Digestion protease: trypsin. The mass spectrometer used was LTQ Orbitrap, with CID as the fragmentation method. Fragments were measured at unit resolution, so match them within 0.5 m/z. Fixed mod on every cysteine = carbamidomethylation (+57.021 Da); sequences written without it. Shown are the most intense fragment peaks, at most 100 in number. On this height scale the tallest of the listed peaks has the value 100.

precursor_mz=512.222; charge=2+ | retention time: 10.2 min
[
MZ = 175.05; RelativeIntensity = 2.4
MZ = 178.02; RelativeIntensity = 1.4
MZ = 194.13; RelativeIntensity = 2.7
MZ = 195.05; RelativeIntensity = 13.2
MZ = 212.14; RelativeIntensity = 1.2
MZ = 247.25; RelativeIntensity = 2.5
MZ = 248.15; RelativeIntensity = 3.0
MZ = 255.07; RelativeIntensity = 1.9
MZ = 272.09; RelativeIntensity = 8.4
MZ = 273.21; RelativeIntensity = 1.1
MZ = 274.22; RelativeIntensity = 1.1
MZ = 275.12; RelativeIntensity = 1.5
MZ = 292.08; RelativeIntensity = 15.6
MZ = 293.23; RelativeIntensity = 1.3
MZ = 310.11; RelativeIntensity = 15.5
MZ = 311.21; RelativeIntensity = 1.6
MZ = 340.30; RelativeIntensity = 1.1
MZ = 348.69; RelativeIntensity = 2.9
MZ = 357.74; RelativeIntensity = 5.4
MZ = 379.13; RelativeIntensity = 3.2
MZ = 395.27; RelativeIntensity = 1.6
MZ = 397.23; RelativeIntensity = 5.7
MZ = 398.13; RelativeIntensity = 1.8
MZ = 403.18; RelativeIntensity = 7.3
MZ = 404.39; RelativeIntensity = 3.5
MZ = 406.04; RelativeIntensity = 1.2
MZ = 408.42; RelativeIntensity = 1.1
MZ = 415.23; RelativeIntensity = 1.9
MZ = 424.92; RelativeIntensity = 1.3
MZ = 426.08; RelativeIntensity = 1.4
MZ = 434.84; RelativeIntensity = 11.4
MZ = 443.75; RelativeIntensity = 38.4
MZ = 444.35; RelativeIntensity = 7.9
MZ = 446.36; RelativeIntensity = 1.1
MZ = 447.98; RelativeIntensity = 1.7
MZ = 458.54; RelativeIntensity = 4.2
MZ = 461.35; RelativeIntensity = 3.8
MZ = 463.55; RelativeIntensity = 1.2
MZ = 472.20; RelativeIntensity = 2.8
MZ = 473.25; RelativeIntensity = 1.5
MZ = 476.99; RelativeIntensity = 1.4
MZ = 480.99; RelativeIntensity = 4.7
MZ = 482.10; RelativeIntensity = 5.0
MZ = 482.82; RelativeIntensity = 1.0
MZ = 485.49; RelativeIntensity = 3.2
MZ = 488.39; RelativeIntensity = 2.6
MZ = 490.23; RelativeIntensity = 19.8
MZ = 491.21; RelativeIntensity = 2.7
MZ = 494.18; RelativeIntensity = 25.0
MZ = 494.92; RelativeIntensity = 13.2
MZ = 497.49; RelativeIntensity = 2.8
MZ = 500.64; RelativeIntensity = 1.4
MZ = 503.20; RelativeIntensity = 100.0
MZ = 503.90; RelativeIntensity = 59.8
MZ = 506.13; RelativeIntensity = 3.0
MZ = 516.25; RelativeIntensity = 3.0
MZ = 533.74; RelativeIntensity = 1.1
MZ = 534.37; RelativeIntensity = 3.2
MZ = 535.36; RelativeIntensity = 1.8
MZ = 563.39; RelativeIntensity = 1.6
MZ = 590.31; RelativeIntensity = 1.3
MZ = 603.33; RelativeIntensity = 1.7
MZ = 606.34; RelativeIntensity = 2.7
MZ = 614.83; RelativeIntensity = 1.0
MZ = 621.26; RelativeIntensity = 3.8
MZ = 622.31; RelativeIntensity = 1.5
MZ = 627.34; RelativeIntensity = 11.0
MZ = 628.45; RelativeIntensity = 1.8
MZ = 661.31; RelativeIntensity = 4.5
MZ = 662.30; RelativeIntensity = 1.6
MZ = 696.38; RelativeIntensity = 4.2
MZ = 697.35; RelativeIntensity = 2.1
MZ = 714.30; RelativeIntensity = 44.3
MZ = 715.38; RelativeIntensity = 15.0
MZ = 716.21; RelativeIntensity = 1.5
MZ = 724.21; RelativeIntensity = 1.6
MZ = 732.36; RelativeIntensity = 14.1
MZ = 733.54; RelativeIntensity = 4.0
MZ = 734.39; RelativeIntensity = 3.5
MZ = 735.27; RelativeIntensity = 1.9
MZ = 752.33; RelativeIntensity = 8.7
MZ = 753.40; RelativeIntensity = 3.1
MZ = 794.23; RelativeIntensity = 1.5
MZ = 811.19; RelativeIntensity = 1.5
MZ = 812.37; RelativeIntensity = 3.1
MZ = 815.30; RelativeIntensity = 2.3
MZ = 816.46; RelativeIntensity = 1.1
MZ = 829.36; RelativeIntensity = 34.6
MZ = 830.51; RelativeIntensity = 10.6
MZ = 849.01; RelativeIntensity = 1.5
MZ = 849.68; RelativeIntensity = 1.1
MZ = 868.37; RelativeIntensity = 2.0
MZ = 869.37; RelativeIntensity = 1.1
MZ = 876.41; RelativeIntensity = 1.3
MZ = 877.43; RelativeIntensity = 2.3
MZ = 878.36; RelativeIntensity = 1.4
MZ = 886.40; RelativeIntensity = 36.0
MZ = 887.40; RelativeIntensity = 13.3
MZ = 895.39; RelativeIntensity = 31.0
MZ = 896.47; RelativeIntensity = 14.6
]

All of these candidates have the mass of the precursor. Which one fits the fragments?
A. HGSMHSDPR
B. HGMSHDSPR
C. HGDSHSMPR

It's C: HGDSHSMPR. b and y ions matched to peaks: 11 for A, 11 for B and 19 for C.

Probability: 99%
Annotated peaks: 175.05: y(1), 195.05: b(2), 272.09: y(2), 292.08: b(3)-H2O, 310.11: b(3), 357.74: y(6)^2, 379.13: b(4)-H2O, 397.23: b(4), 398.13: b(4) isotope, 403.18: y(3), 434.84: y(8)-H2O^2, 443.75: y(8)^2, 472.20: y(4)-H2O, 490.23: y(4), 491.21: y(4) isotope, 503.20: precursor-H2O^2, 516.25: b(5)-H2O, 621.26: b(6), 622.31: b(6) isotope, 627.34: y(5), 628.45: y(5) isotope, 696.38: y(6)-H2O, 714.30: y(6), 715.38: y(6) isotope, 752.33: b(7), 753.40: b(7) isotope, 812.37: y(7)-NH3, 829.36: y(7), 830.51: y(7) isotope, 886.40: y(8), 887.40: y(8) isotope